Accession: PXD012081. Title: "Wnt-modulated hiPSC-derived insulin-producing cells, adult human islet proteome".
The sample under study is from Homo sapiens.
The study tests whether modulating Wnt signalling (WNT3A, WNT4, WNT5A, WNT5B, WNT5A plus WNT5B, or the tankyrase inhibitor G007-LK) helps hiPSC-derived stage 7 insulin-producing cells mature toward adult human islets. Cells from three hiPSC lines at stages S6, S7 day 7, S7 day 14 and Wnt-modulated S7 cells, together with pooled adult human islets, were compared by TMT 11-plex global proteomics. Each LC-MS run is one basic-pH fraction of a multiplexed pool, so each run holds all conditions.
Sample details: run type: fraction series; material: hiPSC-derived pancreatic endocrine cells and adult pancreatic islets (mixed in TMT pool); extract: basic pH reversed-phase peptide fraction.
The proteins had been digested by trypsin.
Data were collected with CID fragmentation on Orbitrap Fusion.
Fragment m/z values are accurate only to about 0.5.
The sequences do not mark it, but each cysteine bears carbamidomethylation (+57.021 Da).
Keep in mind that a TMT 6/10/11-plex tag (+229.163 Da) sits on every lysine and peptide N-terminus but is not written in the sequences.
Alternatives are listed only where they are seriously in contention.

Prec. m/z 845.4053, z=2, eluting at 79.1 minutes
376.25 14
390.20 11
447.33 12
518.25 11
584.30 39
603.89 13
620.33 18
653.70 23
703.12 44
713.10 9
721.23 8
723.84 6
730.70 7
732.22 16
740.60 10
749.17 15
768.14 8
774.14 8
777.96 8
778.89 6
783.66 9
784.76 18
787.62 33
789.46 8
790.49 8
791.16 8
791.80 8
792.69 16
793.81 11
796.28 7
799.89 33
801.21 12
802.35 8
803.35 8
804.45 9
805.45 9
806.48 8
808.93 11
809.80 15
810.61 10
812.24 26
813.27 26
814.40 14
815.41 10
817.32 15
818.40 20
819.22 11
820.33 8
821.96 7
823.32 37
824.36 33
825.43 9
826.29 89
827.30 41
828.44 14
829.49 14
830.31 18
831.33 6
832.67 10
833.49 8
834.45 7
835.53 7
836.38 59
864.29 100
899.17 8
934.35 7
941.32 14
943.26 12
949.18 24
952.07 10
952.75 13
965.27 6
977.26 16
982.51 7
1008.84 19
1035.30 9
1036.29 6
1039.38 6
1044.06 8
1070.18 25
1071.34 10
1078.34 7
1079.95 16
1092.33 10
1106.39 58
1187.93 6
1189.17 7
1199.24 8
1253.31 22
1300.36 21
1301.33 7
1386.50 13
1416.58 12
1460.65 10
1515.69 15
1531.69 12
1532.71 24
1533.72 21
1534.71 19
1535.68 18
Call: CTEEDLEFYVR
Estimated probability: 0.99
Close rivals: none in contention
Mods: only the fixed ones
Monoisotopic mass: 1688.7919 Da
Precursor error: +2.5 ppm
Bonds covered: 10 of 10
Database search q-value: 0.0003
Source protein: Intraflagellar transport protein 52 homolog (IFT52, Q9Y366)
Organism: Homo sapiens
Measured neutral mass: 1688.796 Da
Identified fragments: [(864.29, "b5"), (826.29, "y6"), (836.38, "parent-H2O^2"), (1106.39, "b7"), (827.30, "y6 13C"), (584.30, "y4"), (1253.31, "b8"), (1300.36, "y10"), (620.33, "b3"), (977.26, "b6"), (1515.69, "b10"), (749.17, "b4"), (941.32, "y7"), (1416.58, "b9"), (390.20, "b1"), (713.10, "y5"), (721.23, "a4"), (1199.24, "y9"), (1078.34, "a7"), (1301.33, "y10 13C")]